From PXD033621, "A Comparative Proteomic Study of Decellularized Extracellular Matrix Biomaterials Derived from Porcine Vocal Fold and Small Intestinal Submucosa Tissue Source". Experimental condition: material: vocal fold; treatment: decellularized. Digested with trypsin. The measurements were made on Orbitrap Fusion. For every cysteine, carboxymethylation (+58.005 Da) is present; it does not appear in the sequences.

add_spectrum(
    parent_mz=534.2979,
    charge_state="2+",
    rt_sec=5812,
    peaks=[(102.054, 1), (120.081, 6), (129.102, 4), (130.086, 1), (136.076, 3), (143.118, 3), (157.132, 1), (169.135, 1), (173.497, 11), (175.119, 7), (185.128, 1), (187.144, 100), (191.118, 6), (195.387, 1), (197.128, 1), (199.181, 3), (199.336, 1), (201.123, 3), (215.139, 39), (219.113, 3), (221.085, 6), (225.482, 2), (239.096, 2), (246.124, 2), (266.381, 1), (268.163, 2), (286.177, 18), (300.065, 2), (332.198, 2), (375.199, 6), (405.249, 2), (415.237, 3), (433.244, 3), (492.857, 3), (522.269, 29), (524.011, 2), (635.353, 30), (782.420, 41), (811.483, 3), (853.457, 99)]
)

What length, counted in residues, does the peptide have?
Peptide length = 9 residues.

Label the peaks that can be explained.
187.144 (a2), 853.457 (y7), 782.420 (y6), 215.139 (b2), 635.353 (y5), 522.269 (y4), 286.177 (b3), 175.119 (y1), 191.118 (internal AF-CO), 120.081 (imm(F)), 375.199 (y3), 433.244 (b4), 415.237 (b4-H2O), 219.113 (internal AF), 405.249 (a4), 332.198 (internal LAF), 268.163 (b3-H2O), 102.054 (imm(E)), 157.132 (internal LA-CO), 197.128 (b2-H2O), 185.128 (internal LA)

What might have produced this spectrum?
TLAFLFAER - very high

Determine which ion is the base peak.
The signal at m/z 187.144 corresponds to a2, namely the first 2 residues (TL), charge 1+, minus CO.

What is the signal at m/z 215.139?
The peak at m/z 215.139 belongs to b2, i.e. the first 2 residues (TL), charge 1+.

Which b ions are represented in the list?
b2, b3 and b4.